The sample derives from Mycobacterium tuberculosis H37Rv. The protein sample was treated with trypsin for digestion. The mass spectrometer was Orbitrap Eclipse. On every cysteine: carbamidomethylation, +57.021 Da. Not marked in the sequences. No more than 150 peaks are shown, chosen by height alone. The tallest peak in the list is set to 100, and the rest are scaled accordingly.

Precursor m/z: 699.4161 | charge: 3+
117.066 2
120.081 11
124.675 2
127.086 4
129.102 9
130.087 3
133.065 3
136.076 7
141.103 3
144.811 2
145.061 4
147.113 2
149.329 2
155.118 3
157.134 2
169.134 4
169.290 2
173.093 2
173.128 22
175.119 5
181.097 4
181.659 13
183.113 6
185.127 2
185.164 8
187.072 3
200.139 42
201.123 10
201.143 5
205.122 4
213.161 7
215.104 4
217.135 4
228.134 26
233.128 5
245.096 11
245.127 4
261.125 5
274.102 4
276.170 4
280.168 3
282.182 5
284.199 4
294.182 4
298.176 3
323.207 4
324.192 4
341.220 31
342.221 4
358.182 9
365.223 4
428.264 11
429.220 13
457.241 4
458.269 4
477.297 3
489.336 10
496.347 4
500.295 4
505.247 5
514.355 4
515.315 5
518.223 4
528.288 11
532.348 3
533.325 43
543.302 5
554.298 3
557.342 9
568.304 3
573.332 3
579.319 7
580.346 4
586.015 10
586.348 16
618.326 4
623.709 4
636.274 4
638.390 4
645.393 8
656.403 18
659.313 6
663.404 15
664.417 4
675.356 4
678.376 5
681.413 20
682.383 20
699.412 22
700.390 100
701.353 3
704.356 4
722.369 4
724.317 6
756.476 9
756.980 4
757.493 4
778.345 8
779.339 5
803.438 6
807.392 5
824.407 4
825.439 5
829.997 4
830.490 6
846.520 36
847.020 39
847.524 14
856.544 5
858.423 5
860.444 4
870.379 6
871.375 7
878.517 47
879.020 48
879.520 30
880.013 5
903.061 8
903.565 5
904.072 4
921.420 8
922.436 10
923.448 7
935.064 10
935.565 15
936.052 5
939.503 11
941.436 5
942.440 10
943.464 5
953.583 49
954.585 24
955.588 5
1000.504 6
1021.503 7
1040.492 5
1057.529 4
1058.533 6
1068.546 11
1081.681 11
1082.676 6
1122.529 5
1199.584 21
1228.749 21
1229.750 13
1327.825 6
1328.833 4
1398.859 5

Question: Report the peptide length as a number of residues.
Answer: A total of 19 residues.

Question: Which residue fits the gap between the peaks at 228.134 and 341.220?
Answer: Gap: 113.086 | Match: leucine or isoleucine (L/I) | Residue mass: 113.084

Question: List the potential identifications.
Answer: NLLPM(+15.99)LAVFKPTVVVSVPR
Probability: 0.99
Other contenders: -

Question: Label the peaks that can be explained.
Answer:
mz,ion
175.119,y1
458.269,y4
557.342,y5
656.403,y6
856.544,y8
953.583,y9
477.297,y9++
1081.681,y10
1228.749,y11
1327.825,y12
664.417,y12++
1398.859,y13
756.476,y14++
829.997,y15++
878.517,y16++
586.015,y16+++
935.064,y17++
623.709,y17+++
228.134,b2
341.220,b3
638.390,y6-H2O
935.565,y9-H2O
532.348,y10-H2O++
846.520,y16-CH4SO++
903.061,y17-CH4SO++
323.207,b3-H2O
324.192,b3-NH3
200.139,a2
280.168,internal-PTV-H2O
284.199,internal-LAV
298.176,internal-PTV
358.182,internal-LPM(+15.99)
429.220,internal-PM(+15.99)LA
528.288,internal-PM(+15.99)LAV
675.356,internal-PM(+15.99)LAVF
120.081,Imm-F
201.143,a2 iso1
342.221,b3 iso1
586.348,y16+++ iso1
756.980,y14++ iso1
847.020,y16-CH4SO++ iso1
847.524,y16-CH4SO++ iso2
879.020,y16++ iso1
879.520,y16++ iso2
903.565,y17-CH4SO++ iso1
904.072,y17-CH4SO++ iso2
954.585,y9 iso1
955.588,y9 iso2
1082.676,y10 iso1
1229.750,y11 iso1
1328.833,y12 iso1